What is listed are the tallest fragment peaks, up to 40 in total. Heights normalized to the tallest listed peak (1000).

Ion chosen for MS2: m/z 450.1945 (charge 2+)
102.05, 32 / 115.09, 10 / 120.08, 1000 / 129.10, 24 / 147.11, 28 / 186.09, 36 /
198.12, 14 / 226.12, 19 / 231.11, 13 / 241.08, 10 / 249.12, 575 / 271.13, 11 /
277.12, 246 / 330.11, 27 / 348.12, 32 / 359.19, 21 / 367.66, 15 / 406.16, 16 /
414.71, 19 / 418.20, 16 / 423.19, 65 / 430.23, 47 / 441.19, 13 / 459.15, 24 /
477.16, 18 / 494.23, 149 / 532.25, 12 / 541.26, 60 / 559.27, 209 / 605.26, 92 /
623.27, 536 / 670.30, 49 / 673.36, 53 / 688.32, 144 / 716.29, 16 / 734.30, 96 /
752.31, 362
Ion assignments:
102.05 → immonium E
120.08 → immonium F
129.10 → y1-H2O
147.11 → y1
249.12 → a2
277.12 → b2
330.11 → internal EAM[Oxidation]-H2O
348.12 → internal EAM[Oxidation]
359.19 → y3-CH4SO
367.66 → y6-H2O^2+
406.16 → b3
418.20 → parent-CH4SO^2+
423.19 → y3
430.23 → y4-CH4SO
441.19 → parent-H2O^2+
494.23 → y4
559.27 → y5-CH4SO
605.26 → y5-H2O
623.27 → y5
688.32 → y6-CH4SO
734.30 → y6-H2O
752.31 → y6
Leading candidate: FEEAM[Oxidation]EK
Reliability: 0.99
Formula: C38H58N8O15S
Error: +0.2 ppm
Share of listed intensity explained: 91%
Cleavages seen: 5 of 6
From protein: F-BAR domain-containing protein (HPBE_LOCUS9834, A0A3P7ZEG5)
Protein's organism: Heligmosomoides polygyrus
Measured neutral mass: 898.374 Da
Order taken from the database: M5-E6

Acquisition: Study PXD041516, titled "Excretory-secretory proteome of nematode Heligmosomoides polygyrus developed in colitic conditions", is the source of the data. The sample comes from Heligmosomoides polygyrus bakeri. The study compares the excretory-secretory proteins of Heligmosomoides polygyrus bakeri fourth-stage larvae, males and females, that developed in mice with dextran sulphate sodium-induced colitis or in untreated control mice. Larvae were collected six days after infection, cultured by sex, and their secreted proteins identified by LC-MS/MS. Proteins were proteolysed with trypsin. Measured on LTQ Orbitrap Elite.